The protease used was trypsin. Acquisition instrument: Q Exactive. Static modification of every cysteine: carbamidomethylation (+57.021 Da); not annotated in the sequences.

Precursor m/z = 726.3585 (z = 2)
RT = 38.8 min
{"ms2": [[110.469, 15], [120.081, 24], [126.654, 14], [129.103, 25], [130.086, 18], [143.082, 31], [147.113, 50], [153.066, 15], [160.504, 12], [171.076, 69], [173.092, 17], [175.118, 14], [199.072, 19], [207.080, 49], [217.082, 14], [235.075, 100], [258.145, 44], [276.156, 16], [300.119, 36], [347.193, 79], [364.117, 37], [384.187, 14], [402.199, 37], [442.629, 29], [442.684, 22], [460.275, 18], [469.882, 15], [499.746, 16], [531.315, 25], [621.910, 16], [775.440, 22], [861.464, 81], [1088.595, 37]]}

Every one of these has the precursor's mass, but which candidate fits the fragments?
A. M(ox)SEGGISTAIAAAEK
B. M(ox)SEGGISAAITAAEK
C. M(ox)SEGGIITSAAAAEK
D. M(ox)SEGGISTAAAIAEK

Answer: D
Matched b and y ions: 7 for A, 7 for B, 7 for C and 9 for D.

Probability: 0.99
Peak assignments:
- y1-H2O, 129.103
- y1-NH3, 130.086
- int(AA), 143.082
- y1, 147.113
- b2-CH4SO, 171.076
- int(TA), 173.092
- int(SE-H2O), 199.072
- a2, 207.080
- int(SE), 217.082
- b2, 235.075
- y2-H2O, 258.145
- y2, 276.156
- b3-CH4SO, 300.119
- y3, 347.193
- b3, 364.117
- y4, 460.275
- y5, 531.315
- y9, 861.464
- y12, 1088.595